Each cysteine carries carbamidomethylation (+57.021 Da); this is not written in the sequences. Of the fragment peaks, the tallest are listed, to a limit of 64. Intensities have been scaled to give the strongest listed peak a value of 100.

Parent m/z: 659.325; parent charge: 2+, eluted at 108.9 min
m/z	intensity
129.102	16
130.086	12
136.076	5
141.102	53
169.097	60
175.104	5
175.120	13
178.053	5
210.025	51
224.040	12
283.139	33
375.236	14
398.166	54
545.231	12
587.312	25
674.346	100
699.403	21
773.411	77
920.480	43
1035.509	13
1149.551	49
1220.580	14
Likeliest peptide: PANDFVSPDSIR
How sure: confident, 99%
Close rivals: n/a
Mods: none
Chemical formula: C57H88N16O20
Calculated monoisotopic mass: 1316.6361 Da
Backbone bonds with an ion: 9 of 11
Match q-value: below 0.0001
From protein: 2-oxoadipate dioxygenase/decarboxylase (hglS, Q88CC1)
Protein positions: 2-13
Species: Pseudomonas putida
Ions assigned:
- a2, 141.102
- b2, 169.097
- y1, 175.120
- b3, 283.139
- y3, 375.236
- b4, 398.166
- b5, 545.231
- y5, 587.312
- y6, 674.346
- y7, 773.411
- y8, 920.480
- y9, 1035.509
- y10, 1149.551
- y11, 1220.580

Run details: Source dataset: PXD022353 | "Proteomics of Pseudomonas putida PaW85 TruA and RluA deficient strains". The analysed material came from Pseudomonas putida KT2440. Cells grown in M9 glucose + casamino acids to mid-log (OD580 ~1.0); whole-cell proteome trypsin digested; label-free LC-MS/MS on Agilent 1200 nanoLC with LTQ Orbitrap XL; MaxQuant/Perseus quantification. The sample: strain: PaW85 (KT2440 isogenic); material: whole cells; genotype: wild type; medium: M9 glucose + casamino acids; time: mid-log phase. Proteins were cut into peptides with trypsin. The instrument used was LTQ Orbitrap XL.